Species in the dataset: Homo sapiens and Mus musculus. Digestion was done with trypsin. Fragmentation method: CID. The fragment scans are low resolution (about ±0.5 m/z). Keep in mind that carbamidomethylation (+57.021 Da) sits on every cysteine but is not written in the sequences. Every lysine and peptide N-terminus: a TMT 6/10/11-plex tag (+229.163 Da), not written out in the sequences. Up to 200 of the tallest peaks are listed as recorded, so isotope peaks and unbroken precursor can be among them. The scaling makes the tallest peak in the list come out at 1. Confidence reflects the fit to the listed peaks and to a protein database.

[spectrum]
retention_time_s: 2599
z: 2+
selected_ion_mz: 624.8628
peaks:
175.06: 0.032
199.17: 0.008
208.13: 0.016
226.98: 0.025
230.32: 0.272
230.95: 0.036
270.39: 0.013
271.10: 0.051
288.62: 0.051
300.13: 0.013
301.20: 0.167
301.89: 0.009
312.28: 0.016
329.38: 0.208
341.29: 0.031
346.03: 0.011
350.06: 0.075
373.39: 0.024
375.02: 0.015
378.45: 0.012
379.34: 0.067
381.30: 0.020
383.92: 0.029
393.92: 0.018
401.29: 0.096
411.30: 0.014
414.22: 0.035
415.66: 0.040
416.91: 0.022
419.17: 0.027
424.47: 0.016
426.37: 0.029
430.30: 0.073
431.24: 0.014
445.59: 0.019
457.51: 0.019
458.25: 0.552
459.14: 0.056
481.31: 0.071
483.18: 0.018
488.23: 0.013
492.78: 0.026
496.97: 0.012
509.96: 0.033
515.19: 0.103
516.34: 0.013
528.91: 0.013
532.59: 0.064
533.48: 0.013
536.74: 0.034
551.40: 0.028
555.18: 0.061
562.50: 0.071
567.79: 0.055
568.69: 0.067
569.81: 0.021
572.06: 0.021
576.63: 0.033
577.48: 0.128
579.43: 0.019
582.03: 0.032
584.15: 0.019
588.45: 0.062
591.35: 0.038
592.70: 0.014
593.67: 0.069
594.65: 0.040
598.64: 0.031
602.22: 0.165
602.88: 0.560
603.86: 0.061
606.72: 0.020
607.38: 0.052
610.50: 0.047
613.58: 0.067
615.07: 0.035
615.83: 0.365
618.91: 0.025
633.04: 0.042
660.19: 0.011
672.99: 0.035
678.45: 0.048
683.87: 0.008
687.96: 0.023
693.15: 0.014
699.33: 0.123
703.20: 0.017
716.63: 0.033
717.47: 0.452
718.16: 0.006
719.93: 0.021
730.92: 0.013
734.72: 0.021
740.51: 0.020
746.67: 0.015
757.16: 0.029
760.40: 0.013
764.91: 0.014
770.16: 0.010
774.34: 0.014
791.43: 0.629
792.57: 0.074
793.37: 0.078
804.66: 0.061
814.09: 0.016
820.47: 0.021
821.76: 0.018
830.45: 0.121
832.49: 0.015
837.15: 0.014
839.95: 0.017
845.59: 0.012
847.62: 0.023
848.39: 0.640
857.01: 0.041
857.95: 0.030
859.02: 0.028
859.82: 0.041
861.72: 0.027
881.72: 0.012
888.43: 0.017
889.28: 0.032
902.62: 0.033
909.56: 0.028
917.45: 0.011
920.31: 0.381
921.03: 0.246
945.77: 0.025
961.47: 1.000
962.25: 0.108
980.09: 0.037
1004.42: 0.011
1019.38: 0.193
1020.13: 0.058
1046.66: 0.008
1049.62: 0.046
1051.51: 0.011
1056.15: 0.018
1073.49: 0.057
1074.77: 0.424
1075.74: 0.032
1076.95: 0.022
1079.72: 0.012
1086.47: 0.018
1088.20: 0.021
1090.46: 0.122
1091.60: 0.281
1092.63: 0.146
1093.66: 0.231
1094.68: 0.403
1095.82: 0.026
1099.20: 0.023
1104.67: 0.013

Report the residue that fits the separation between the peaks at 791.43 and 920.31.
It works out to 128.88, which fits glutamate (E) (residue mass 129.04).

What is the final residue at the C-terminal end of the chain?
Arginine, i.e. R.

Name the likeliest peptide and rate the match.
#1 VEGTTMLIR | 0.99

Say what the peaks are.
175.06 y1; 301.20 a1; 329.38 b1; 401.29 y3; 430.30 a2; 458.25 b2; 459.14 b2 isotope; 515.19 b3; 516.34 b3 isotope; 615.83 parent-H2O++; 699.33 b5-H2O; 717.47 b5; 791.43 y7; 792.57 y7 isotope; 830.45 b6-H2O; 848.39 b6; 920.31 y8; 961.47 b7; 1074.77 b8; 1075.74 b8 isotope

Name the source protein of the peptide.
Iron-sulfur cluster assembly factor IBA57, mitochondrial (Iba57, Q8CAK1, Mus musculus), residues 180 to 188.

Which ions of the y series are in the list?
y1, y3, y7 and y8.

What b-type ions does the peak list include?
b1, b2, b3, b5, b6, b7 and b8.